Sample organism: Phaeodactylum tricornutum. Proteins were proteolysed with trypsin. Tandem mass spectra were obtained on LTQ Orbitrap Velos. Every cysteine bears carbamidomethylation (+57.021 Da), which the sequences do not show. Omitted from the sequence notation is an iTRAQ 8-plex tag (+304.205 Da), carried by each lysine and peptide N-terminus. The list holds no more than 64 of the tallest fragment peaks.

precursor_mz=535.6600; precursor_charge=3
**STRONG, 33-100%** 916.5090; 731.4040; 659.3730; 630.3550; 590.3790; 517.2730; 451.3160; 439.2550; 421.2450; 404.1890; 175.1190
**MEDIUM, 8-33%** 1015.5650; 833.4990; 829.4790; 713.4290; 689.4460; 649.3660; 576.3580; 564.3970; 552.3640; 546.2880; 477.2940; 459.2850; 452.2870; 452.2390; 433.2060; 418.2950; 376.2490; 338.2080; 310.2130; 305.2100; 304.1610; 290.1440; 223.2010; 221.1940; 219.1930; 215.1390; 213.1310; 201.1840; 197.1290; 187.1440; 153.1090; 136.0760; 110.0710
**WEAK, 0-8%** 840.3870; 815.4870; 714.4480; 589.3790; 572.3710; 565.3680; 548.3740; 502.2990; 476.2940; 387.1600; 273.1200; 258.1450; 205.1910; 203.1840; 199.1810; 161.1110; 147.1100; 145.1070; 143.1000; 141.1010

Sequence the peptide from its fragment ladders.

The precursor is at m/z 535.6600, its charge is 3+, and its neutral mass is 1603.958 Da.

y ladder, starting at 19.018 for water plus a proton, read from the C-terminus:
y1 175.1190: +156.1012 = R
y2 304.1610: +129.0420 = E
y3 433.2060: +129.0450 = E
y4 546.2880: +113.0820 = L/I
y5 659.3730: +113.0850 = L/I
y7 829.4790: +170.1060 = a gap that fits A + V, or G + L/I (order open)
y8 916.5090: +87.0300 = S
y9 1015.5650: +99.0560 = V
Gap between the last y ion and the whole peptide (MH+): 589.40 = a gap, left open

The b series goes from the N-terminus, and its starting value is a proton (1.007):
b1 376.2490: +375.2417 = A with the terminal +304.21
b2 477.2940: +101.0450 = T
b3 590.3790: +113.0850 = L/I
b4 689.4460: +99.0670 = V
b6 833.4990: +144.0530 = a gap that fits G + S (order open)

Across the two ladders, b 833.4990 to the complement of y 829.4790: 57.01 = G
Across the two ladders, b 833.4990 to the complement of y 659.3730: 113.10 = L/I

ATLVSGILLEER matches; calculated mass 1603.945 Da. Caveat: nothing in these steps tells L from I.

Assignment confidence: 90%
What each peak is: 175.1190 y1 | 916.5090 y8 | 590.3790 b3 | 659.3730 y5 | 546.2880 y4 | 477.2940 b2 | 689.4460 b4 | 305.2100 tag ion | 829.4790 y7 | 833.4990 b6 | 459.2850 b2-H2O | 376.2490 b1 | 1015.5650 y9 | 304.1610 y2 | 433.2060 y3 | 815.4870 b6-H2O | 572.3710 b3-H2O | 258.1450 int(SGI)